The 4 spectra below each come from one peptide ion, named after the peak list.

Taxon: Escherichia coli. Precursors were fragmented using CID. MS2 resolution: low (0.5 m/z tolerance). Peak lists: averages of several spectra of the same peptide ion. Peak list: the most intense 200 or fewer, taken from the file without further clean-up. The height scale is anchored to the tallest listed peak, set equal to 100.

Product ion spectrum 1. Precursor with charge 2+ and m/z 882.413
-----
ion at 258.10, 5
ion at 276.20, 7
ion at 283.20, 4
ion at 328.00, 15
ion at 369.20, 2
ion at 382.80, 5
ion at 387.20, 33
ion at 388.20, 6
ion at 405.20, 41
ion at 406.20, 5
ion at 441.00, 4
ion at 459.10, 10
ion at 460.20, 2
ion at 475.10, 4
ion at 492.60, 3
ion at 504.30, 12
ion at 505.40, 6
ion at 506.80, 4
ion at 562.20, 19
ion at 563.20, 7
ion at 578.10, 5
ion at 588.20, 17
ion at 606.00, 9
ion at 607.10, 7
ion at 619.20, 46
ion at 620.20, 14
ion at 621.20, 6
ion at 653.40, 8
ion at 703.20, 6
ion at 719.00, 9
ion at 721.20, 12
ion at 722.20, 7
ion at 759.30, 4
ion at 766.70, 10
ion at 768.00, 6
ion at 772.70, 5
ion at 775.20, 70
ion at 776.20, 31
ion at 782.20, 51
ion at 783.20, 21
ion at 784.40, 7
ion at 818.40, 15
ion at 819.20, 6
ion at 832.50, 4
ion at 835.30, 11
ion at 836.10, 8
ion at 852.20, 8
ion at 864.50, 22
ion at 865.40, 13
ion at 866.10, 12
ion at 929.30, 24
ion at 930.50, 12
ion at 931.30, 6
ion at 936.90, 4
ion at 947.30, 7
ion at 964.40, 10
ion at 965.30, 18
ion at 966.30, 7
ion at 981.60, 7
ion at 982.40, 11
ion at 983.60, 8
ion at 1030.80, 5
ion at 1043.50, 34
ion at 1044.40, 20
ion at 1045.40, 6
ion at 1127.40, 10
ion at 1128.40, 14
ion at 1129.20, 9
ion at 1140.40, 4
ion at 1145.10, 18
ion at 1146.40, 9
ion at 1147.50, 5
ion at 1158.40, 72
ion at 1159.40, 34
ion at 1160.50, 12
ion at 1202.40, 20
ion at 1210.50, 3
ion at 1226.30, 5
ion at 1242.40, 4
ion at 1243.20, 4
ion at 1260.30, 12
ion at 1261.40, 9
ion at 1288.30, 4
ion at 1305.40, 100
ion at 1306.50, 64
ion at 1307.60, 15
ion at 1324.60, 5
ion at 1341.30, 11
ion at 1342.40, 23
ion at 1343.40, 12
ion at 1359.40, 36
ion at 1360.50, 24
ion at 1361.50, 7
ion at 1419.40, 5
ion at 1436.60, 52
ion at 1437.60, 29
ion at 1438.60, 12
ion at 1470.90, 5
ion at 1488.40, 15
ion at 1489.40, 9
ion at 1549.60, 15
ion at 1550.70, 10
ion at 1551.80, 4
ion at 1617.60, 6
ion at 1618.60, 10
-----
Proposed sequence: TLLMFDNFYDVEEK, 0.99
PTMs: none
Intensity explained: 71%
From protein: Aconitate hydratase B (acnB, P36683)
Taxon: Escherichia coli
Identified fragments: 276.20 -> y2 | 405.20 -> y3 | 504.30 -> y4 | 619.20 -> y5 | 782.20 -> y6 | 929.30 -> y7 | 1043.50 -> y8 | 1158.40 -> y9 | 1305.40 -> y10 | 653.40 -> y10(2+) | 1436.60 -> y11 | 719.00 -> y11(2+) | 1549.60 -> y12 | 775.20 -> y12(2+) | 328.00 -> b3 | 459.10 -> b4 | 606.00 -> b5 | 721.20 -> b6 | 835.30 -> b7 | 982.40 -> b8 | 1260.30 -> b10 | 1359.40 -> b11 | 1488.40 -> b12 | 1617.60 -> b13 | 258.10 -> y2-H2O | 1140.40 -> y9-H2O | 1419.40 -> y11-NH3 | 588.20 -> b5-H2O | 703.20 -> b6-H2O | 818.40 -> b7-NH3 | 964.40 -> b8-H2O | 965.30 -> b8-NH3 | 1127.40 -> b9-H2O | 1128.40 -> b9-NH3 | 1242.40 -> b10-H2O | 1342.40 -> b11-NH3 | 578.10 -> a5 | 406.20 -> y3+i | 460.20 -> b4+i | 505.40 -> y4+i | 620.20 -> y5+i | 722.20 -> b6+i | 783.20 -> y6+i | 966.30 -> b8-NH3+i | 983.60 -> b8+i | 1044.40 -> y8+i | 1159.40 -> y9+i | 1261.40 -> b10+i | 1306.50 -> y10+i | 1343.40 -> b11-NH3+i | 1360.50 -> b11+i | 1437.60 -> y11+i | 1489.40 -> b12+i | 1550.70 -> y12+i

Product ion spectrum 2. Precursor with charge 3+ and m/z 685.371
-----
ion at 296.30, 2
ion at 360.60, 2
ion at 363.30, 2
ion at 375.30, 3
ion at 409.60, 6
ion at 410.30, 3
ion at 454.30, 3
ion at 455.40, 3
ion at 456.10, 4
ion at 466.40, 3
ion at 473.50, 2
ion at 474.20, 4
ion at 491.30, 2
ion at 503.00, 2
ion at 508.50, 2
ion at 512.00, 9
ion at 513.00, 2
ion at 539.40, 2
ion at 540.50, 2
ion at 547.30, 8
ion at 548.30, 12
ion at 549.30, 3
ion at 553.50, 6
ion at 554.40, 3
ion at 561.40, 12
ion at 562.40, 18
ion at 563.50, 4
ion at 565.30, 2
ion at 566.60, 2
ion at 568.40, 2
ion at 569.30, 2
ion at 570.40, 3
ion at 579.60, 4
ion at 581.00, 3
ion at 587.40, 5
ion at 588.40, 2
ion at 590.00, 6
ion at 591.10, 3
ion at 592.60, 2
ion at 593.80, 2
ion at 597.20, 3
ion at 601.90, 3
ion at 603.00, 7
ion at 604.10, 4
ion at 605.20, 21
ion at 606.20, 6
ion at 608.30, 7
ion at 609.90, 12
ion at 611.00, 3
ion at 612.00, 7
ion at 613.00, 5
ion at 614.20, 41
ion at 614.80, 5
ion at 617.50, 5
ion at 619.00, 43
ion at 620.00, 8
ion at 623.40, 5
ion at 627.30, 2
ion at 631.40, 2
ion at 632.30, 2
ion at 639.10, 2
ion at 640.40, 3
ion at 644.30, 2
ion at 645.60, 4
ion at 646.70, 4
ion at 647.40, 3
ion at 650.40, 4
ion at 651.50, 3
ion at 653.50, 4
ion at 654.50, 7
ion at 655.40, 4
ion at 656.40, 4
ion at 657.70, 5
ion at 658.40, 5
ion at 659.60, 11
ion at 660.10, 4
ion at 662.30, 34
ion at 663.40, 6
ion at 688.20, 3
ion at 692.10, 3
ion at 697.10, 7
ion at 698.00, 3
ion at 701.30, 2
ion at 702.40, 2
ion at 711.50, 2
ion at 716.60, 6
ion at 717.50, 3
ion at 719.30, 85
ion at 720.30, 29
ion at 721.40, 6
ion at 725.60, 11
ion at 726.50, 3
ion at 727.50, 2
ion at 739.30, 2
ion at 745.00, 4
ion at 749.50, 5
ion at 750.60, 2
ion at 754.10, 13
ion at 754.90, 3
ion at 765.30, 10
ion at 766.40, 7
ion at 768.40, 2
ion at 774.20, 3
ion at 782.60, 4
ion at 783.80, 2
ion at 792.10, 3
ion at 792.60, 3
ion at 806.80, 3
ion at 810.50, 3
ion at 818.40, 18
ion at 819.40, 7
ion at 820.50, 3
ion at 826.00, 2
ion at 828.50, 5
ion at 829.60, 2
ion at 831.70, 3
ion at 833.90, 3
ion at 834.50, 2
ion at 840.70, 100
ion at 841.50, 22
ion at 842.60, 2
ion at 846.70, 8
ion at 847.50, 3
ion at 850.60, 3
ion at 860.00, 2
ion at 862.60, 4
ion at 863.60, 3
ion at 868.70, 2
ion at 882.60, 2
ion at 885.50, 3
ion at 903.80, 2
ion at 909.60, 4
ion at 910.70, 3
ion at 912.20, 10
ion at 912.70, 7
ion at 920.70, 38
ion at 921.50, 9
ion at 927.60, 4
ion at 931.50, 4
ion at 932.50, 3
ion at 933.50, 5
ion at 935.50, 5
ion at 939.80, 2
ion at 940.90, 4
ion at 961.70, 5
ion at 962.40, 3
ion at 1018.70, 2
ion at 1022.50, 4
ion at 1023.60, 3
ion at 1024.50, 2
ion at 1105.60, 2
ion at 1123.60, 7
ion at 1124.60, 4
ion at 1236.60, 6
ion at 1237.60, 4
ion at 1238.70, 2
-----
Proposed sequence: TLC[Carbamidomethyl]PSLRPVVIVGGGGQMGR, 0.99
PTMs: carbamidomethylation on C3
Intensity explained: 52%
From protein: T-protein (tyrA, P07023)
Taxon: Escherichia coli
Identified fragments: 491.30 -> y4 | 548.30 -> y5 | 605.20 -> y6 | 662.30 -> y7 | 719.30 -> y8 | 818.40 -> y9 | 931.50 -> y10 | 840.70 -> y17(2+) | 920.70 -> y18(2+) | 828.50 -> b7 | 1123.60 -> b10 | 562.40 -> b10(2+) | 619.00 -> b11(2+) | 725.60 -> b14(2+) | 754.10 -> b15(2+) | 912.20 -> b18(2+) | 609.90 -> b11-H2O(2+) | 659.60 -> b12-H2O(2+) | 614.20 -> y13(2+) or y18(3+) | 549.30 -> y5+i | 606.20 -> y6+i | 663.40 -> y7+i | 720.30 -> y8+i | 819.40 -> y9+i | 829.60 -> b7+i | 932.50 -> y10+i | 1124.60 -> b10+i

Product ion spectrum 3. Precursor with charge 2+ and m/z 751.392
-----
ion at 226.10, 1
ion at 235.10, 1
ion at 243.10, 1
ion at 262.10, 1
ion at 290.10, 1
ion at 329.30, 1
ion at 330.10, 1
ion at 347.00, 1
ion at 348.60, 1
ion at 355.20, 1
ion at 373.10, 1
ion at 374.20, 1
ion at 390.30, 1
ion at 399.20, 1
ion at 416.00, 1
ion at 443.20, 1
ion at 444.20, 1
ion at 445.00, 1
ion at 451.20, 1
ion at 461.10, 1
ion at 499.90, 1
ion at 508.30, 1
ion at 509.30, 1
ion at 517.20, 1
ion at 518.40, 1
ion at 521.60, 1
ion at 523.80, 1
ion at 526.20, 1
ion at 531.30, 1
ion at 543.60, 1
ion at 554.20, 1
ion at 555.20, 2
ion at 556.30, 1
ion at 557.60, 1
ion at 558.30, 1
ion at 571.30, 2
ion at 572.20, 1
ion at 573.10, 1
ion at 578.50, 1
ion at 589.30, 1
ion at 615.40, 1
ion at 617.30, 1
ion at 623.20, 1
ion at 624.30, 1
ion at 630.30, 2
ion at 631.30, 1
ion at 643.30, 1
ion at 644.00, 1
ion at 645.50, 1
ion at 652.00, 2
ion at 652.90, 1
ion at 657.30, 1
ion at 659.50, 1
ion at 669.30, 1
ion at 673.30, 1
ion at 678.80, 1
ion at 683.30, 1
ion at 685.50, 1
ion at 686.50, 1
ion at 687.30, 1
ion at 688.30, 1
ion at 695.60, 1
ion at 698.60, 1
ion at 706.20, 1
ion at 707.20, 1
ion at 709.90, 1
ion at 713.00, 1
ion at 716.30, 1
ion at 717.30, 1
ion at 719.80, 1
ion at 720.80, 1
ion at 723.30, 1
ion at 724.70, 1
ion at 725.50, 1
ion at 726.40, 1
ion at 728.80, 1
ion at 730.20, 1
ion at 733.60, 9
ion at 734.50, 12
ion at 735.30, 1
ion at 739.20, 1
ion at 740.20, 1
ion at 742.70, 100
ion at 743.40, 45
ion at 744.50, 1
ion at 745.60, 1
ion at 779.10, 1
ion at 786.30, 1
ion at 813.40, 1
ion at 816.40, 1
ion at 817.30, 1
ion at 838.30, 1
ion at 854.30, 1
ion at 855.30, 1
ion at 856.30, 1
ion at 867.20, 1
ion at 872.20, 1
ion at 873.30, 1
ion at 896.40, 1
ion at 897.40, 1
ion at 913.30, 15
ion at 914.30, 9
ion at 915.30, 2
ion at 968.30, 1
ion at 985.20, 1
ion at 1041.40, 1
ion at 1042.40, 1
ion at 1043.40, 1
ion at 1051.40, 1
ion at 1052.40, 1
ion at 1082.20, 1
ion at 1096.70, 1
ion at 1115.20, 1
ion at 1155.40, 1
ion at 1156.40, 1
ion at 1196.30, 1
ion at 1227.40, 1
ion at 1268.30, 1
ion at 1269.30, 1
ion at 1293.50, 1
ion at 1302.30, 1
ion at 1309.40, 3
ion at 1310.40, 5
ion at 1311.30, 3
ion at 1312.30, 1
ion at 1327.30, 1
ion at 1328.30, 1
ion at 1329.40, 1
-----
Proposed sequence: QAFNKPGELNIDR, 0.90
PTMs: none
Intensity explained: 75%
From protein: DNA topoisomerase 1 (topA, P06612)
Taxon: Escherichia coli
Identified fragments: 630.30 -> y5 | 913.30 -> y8 | 652.00 -> y11(2+) | 743.40 -> b7 | 1309.40 -> b12-H2O | 1310.40 -> b12-NH3 | 742.70 -> precursor-H2O(2+) | 631.30 -> y5+i | 744.50 -> b7+i | 914.30 -> y8+i | 1311.30 -> b12-NH3+i

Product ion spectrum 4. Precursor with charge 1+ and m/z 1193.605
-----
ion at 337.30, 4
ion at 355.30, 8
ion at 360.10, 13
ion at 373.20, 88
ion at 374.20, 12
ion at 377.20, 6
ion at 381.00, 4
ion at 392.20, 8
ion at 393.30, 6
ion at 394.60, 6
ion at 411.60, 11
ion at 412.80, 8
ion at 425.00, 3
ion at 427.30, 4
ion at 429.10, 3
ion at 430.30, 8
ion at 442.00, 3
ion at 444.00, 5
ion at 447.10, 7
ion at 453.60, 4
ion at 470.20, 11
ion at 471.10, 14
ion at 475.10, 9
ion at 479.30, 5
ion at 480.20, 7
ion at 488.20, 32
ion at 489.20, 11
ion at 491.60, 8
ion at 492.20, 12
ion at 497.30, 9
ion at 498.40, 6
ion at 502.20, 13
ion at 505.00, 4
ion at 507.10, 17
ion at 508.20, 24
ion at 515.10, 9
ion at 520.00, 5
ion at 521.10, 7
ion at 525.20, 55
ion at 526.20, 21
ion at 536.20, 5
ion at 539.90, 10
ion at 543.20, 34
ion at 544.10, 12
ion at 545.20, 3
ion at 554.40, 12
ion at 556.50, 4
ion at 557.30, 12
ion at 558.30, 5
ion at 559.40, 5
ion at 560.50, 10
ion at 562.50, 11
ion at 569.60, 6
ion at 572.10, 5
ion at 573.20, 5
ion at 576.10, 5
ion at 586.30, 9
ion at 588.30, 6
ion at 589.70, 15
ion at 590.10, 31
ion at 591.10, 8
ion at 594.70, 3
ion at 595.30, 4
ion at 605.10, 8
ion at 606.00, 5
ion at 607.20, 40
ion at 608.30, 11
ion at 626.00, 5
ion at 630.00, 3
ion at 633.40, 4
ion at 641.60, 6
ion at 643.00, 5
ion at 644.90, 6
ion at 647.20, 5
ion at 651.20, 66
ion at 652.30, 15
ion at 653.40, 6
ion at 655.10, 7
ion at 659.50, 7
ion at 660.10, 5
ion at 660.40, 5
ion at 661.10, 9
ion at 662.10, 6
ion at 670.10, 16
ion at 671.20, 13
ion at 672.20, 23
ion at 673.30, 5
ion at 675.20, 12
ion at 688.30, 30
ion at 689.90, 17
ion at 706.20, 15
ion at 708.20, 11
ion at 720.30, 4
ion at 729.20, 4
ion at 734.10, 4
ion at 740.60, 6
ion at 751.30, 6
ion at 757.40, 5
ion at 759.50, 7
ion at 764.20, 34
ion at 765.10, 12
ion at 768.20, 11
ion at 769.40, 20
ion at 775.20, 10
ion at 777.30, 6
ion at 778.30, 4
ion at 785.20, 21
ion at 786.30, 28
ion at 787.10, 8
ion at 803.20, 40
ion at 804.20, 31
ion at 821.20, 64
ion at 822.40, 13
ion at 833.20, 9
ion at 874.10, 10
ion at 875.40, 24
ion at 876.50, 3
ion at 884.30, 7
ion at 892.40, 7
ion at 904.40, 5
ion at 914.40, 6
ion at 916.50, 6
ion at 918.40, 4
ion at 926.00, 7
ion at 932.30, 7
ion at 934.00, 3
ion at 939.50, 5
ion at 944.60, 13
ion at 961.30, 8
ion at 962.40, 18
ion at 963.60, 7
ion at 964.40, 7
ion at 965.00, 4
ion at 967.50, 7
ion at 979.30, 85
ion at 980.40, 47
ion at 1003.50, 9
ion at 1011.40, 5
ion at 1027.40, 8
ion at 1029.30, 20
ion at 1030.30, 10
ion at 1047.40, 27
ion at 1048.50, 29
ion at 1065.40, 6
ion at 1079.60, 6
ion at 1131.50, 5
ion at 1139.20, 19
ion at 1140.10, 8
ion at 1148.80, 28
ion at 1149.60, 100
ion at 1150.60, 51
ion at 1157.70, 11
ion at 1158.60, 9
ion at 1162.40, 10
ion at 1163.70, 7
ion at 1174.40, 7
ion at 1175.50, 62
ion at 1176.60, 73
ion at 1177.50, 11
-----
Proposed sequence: TISQLYDPEK, 0.99
PTMs: none
Intensity explained: 36%
From protein: Methionine--tRNA ligase (metG, P00959)
Taxon: Escherichia coli
Identified fragments: 373.20 -> y3 | 488.20 -> y4 | 651.20 -> y5 | 764.20 -> y6 | 979.30 -> y8 | 543.20 -> b5 | 706.20 -> b6 | 821.20 -> b7 | 1047.40 -> b9 | 961.30 -> y8-H2O | 525.20 -> b5-H2O | 688.30 -> b6-H2O | 803.20 -> b7-H2O | 1029.30 -> b9-H2O | 1175.50 -> precursor-H2O | 374.20 -> y3+i | 489.20 -> y4+i | 526.20 -> b5-H2O+i | 544.10 -> b5+i | 652.30 -> y5+i | 765.10 -> y6+i | 980.40 -> y8+i | 1030.30 -> b9-H2O+i